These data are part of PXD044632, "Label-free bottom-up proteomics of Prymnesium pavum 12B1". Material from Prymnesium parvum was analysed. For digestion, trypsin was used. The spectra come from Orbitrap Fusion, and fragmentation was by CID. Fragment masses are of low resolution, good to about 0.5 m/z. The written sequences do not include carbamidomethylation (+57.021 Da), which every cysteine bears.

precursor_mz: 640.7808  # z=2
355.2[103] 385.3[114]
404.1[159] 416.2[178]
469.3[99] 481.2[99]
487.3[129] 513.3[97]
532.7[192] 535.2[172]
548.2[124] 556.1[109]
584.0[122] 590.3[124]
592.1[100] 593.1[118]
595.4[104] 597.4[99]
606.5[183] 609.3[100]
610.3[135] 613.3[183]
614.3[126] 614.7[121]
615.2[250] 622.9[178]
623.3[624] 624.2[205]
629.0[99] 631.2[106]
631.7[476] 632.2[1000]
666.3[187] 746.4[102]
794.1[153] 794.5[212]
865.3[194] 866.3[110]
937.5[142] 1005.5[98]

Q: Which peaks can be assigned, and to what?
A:
404.1  y3
535.2  y4
666.3  y5
794.5  y6
865.3  y7
532.7  y9²⁺
590.3  y10²⁺
416.2  b4
487.3  b5
615.2  b6
746.4  b7
1005.5  b9
632.2  p-H2O²⁺
866.3  y7 M+1

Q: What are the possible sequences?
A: {"TDQAAQMMQEK": "99%"}

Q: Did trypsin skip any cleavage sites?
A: No site was missed.

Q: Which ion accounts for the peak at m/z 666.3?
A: Assignment for m/z 666.3: y5, i.e. the last 5 residues (MMQEK), charge 1+.